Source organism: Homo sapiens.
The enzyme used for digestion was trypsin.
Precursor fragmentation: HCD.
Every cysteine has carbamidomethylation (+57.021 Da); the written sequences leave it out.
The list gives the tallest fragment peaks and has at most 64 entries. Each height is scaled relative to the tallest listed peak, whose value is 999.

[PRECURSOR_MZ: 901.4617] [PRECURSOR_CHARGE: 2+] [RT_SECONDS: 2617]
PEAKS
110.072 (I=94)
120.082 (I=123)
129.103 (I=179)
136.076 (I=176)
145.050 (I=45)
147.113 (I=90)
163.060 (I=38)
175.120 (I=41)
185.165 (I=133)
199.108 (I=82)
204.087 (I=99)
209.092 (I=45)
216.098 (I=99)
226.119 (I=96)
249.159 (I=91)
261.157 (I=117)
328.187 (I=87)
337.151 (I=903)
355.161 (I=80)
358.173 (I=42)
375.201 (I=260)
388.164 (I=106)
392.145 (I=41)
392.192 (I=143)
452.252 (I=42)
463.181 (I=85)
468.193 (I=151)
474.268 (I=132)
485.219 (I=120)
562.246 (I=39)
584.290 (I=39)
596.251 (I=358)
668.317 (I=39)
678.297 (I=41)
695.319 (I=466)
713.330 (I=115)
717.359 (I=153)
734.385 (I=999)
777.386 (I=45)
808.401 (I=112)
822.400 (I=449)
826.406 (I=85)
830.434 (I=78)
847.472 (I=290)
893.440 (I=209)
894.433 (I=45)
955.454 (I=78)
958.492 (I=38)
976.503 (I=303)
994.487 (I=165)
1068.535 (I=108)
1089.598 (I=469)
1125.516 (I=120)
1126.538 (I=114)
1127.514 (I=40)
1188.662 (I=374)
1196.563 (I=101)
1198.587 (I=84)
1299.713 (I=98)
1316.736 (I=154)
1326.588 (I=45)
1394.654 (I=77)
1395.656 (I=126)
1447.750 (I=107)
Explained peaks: 147.113 is y1, 261.157 is y2, 375.201 is y3, 474.268 is y4, 734.385 is y6, 847.472 is y7, 976.503 is y8, 1089.598 is y9, 1188.662 is y10, 1316.736 is y11, 1447.750 is y12, 355.161 is b3, 713.330 is b6, 826.406 is b7, 955.454 is b8, 1068.535 is b9, 129.103 is y1-18, 358.173 is y3-17, 717.359 is y6-17, 830.434 is y7-17, 958.492 is y8-18, 1299.713 is y11-17, 209.092 is b2-18, 337.151 is b3-18, 468.193 is b4-18, 596.251 is b5-18, 695.319 is b6-18, 808.401 is b7-18, 199.108 is a2, 226.119 is internal PQ, 388.164 is internal QMQ, 485.219 is internal PQMQ, 584.290 is internal PQMQV, 136.076 is imm Y
Top candidate: EPQMQVLELPYVNNK
Confidence in the match: high, 99%
Next best: none found
Modified residues: none | Formula: C80H128N20O25S | Precursor mass error: +0.5 ppm | Cleavages seen: 11 of 14 | Source protein: Serpin B11 (SERPINB11, Q96P15) | Location: 228-242 | Organism: Homo sapiens | Residues whose order the peaks leave open: E1-Q3, P10-Y11